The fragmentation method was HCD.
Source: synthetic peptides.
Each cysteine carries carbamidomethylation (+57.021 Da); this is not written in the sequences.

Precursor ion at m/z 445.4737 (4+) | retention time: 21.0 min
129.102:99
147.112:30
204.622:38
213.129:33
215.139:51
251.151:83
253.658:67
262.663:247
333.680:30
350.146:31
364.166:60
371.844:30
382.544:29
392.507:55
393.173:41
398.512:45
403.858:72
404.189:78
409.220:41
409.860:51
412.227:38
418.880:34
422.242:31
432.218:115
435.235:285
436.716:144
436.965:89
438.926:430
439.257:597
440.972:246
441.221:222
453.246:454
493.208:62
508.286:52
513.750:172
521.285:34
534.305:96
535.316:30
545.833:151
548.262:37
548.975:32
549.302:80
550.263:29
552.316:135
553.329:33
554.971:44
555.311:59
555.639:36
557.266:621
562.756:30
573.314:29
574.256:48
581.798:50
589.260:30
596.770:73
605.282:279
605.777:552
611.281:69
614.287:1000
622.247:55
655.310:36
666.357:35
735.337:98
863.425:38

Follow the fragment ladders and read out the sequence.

The precursor at m/z 445.4737, charge 4+, has a neutral mass of 1777.866 Da.

y series, C-terminal end first, starting from the mass of water plus a proton (19.018):
y1 147.112: +128.094 = K
y3 364.166: +217.054 = a gap that may be C(+57.02) + G (this step gives no order)
y4 493.208: +129.042 = E
y5 622.247: +129.039 = E
y6 735.337: +113.090 = L/I
y7 863.425: +128.088 = K
MH+ minus the last y ion: 915.45 = residues left unassigned

Reading from the N-terminal end, the b series starts at a proton (1.007):
b2 251.151: +250.144 = a gap that may be H + L/I (this step gives no order)
b4 453.246: +202.095 = a gap that may be A + M, or T + T (this step gives no order)
b5 552.316: +99.070 = V
b6 666.357: +114.041 = N

b 666.357 plus y 863.425 differs from the neutral mass plus two protons by 250.10 = a gap that may be S + Y (this step gives no order)

Putting the steps together: <gap 250.144><gap 202.095>VN<gap 250.10>KLEE<gap 217.054>K. This is not a full sequence. Each L may be isoleucine.

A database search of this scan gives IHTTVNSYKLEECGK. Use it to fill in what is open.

250.144: IH, 250.143 by calculation
202.095: TT, 202.095 by calculation
250.10: SY, 250.095 by calculation
217.054: C(+57.02)G, 217.052 by calculation
Its calculated mass is 1777.867 Da, and the precursor gives 1777.866.

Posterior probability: 0.99
Matched peaks: y1-H2O (129.102); y1 (147.112); b2 (251.151); b6++ (333.680); y3 (364.166); y9+++ (371.844); y10+++ (409.860); y7++ (432.218); b4-H2O (435.235); prec-H2O++++ (440.972); prec-NH3++++ (441.221); b4 (453.246); y4 (493.208); y8++ (513.750); b5-H2O (534.305); y9-H2O++ (548.262); b5 (552.316); y9++ (557.266); y10-H2O++ (605.282); y10-NH3++ (605.777); y10++ (614.287); y5 (622.247); y11-NH3++ (655.310); b6 (666.357); y6 (735.337); y7 (863.425)